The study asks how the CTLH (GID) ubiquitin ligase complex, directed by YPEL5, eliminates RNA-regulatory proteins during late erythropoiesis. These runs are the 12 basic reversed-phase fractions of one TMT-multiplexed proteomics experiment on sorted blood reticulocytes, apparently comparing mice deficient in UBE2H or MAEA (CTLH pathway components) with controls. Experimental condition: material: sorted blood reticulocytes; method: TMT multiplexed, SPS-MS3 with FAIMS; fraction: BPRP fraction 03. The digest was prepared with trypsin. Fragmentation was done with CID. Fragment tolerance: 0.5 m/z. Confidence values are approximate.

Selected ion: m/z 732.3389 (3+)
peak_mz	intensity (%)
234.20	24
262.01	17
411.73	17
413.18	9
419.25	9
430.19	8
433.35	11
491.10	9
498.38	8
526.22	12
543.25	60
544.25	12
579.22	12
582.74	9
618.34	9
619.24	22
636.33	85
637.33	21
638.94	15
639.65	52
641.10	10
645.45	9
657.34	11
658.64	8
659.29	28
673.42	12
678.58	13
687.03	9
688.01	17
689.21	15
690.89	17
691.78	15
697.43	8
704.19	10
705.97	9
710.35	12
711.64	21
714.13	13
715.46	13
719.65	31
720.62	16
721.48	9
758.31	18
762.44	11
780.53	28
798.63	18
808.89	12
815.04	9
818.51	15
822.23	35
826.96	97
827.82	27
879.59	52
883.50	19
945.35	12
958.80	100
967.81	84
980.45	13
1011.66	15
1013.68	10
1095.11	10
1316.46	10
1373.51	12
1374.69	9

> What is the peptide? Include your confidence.
* NFPAIGGTGPTSDTGWGC[Carbamidomethyl]MLR (prob. 99%)

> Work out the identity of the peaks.
234.20 a2; 262.01 b2; 411.73 y6²⁺; 413.18 b4-NH3; 419.25 y3; 430.19 b4; 498.38 b11-H2O²⁺; 526.22 b5-NH3; 543.25 b5; 544.25 b5 iso1; 579.22 y4; 619.24 y5-NH3; 636.33 y5; 637.33 y5 iso1; 657.34 b7; 659.29 b14²⁺; 690.89 y12²⁺; 719.65 y13²⁺; 758.31 b8; 780.53 b16²⁺; 798.63 y15²⁺; 808.89 b17²⁺; 822.23 y6; 826.96 y16²⁺; 879.59 y7; 883.50 y17²⁺; 945.35 b19-H2O²⁺; 967.81 y19²⁺; 980.45 y8; 1316.46 b14; 1373.51 b15; 1374.69 b15 iso1

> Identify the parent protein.
Cysteine protease ATG4B (ATG4B, Q9Y4P1, Homo sapiens), residues 57 to 77 (other genes whose proteins hold it: 1).

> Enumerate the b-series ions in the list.
b2, b4, b5, b7, b8, b14, b15, b16 and b17.

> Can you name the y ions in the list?
y3, y4, y5, y6, y7, y8, y12, y13, y15, y16, y17 and y19.

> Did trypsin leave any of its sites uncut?
Zero.